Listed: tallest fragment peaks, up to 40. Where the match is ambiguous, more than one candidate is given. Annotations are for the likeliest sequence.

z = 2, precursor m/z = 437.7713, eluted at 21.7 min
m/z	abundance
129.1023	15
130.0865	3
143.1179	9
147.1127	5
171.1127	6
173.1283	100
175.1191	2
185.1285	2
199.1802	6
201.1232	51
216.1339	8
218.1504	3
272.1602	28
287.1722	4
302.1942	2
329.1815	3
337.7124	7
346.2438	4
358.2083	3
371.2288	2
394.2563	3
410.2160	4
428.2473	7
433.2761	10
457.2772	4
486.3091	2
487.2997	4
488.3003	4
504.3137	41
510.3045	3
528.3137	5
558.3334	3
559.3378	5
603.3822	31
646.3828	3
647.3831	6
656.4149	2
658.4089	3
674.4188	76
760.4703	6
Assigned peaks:
mz,ion
147.11,y1 +K
218.15,y2 +A
346.24,y3 +K
433.28,y4 +S
504.31,y5 +A
603.38,y6 +V
302.19,y6 2+
674.42,y7 +A
337.71,y7 2+
394.26,y8 2+ +L
201.12,b2 +SL
272.16,b3 +A
371.23,b4 +V
129.10,y1-H2O
130.09,y1-NH3
656.41,y7-H2O
173.13,a2
143.12,int. AV-CO
171.11,int. AV
185.13,int. LA
216.13,int. SK
287.17,int. ASK
329.18,int. AVAS
358.21,int. ASKA
Assignment: SLAVASKAK
Assignment confidence: very strong
Modifications: none
Calculated monoisotopic mass: 873.5284 Da
Precursor mass error: -0.4 ppm
Intensity explained: 86%
Backbone bonds with an ion: 8 of 8
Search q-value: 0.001
Precursor neutral mass: 873.528 Da

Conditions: The sample: run type: standard; material: synthetic tryptic peptide pool. For these measurements the instrument was Orbitrap Fusion ETD and fragmentation was done by HCD. The sample consists of synthetic peptides.